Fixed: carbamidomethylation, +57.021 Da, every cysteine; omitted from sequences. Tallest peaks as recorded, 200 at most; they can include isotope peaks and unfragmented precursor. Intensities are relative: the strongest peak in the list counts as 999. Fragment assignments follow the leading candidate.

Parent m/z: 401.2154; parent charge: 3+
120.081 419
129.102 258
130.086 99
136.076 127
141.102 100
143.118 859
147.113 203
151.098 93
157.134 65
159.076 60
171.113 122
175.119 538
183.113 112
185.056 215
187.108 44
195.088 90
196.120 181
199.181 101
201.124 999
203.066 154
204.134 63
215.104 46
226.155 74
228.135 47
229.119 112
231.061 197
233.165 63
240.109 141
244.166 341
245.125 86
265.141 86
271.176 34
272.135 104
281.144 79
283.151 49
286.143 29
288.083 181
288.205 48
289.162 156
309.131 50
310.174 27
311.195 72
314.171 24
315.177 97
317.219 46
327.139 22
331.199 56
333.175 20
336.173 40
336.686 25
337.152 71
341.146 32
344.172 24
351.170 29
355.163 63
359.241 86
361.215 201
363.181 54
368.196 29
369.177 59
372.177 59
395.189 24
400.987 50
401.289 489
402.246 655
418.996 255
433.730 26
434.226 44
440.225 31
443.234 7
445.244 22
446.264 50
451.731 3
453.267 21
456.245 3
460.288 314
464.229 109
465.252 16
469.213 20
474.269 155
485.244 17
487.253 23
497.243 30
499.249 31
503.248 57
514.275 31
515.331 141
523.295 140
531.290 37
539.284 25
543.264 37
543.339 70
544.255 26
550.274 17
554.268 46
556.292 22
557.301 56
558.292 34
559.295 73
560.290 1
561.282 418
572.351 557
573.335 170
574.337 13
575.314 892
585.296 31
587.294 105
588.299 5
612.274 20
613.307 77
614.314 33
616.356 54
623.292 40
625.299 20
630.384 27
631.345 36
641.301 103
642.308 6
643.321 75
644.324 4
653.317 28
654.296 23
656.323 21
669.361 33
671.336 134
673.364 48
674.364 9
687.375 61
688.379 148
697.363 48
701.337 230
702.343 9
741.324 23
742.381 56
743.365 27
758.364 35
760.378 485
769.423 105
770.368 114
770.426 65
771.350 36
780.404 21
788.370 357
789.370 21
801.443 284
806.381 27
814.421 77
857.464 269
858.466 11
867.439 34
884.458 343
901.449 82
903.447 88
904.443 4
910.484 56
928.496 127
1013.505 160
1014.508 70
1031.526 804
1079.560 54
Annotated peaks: {"147.11": "y1 +K", "244.17": "y2 +P", "331.20": "y3 +S", "445.24": "y4 +N", "671.34": "y6 +PE", "336.17": "y6 2+", "884.46": "y8 +GR", "1031.53": "y9 +F", "171.11": "b2 +GL", "129.10": "y1-H2O", "130.09": "y1-NH3", "226.16": "y2-H2O", "314.17": "y3-NH3", "867.44": "y8-NH3", "433.73": "y8-H2O 2+", "514.28": "b5-NH3", "143.12": "a2", "341.15": "internal-PEN", "440.23": "internal-GRPE", "120.08": "imm. F"}
Putative IDs:
  GLFGRPENSPK (98%)
PTMs: none | Chemical formula: C53H84N16O16 | Theoretical neutral mass: 1200.6251 Da | Share of listed intensity explained: 21% | From protein: SAM-dependent MTase RsmB/NOP-type domain-containing protein (g.38888, A0A1B6ENU2) | Position in protein: 587-597 | Order not shown by the fragments: G1-L2, G4-R5, P6-E7

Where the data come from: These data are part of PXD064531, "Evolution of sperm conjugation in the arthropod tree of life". The study traces how sperm conjugation evolved across arthropods and uses comparative proteomics of spermatostyles (sperm conjugate structures) from true bugs to test for molecular convergence with beetles. Spermatostyles pooled from several males were prepared in two replicate samples per species, each split into four gel slices. The sample: organism: Cuerna striata; material: spermatostyles (pooled from several males); extract: SDS-PAGE gel slice, in-gel tryptic digest; fraction: gel slice 2. Digestion enzyme: trypsin. These spectra were measured on Orbitrap Fusion Lumos.